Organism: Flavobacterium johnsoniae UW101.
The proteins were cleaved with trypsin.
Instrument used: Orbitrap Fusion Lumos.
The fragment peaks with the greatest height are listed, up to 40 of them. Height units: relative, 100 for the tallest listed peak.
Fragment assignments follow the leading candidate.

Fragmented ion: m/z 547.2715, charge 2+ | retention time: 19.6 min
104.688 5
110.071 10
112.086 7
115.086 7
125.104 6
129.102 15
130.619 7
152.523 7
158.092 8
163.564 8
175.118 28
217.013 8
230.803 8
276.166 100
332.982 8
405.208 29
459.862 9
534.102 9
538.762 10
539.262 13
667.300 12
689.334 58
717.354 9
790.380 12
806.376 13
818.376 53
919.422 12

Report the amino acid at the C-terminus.
Arginine, i.e. R.

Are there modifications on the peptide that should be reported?
No.

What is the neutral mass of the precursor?
1092.528 Da [(m/z − 1.00728) × 2].

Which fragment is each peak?
y1 (175.118) | y2 (276.166) | y3 (405.208) | y5 (667.300) | b6 (689.334) | b7 (818.376) | b8 (919.422) | y1-NH3 (158.092) | y6-NH3 (806.376) | a2 (115.086) | a7 (790.380) | precursor-NH3++ (538.762) | R-NH3 immonium (112.086) | precursor-NH3++ 13C (539.262)

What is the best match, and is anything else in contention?
AAQRFDETR (confidence 0.99)

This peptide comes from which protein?
RNA polymerase, sigma 70 subunit, RpoD family (Fjoh_1433, A5FK06), residues 90 to 98.

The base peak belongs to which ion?
The ion at m/z 276.166 is y2, corresponding to the last 2 residues (TR), charge 1+.

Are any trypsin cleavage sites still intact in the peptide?
Missed cleavages: 1; C-terminal to R4.

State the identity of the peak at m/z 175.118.
The ion at m/z 175.118 is y1, corresponding to the last residue (R), charge 1+.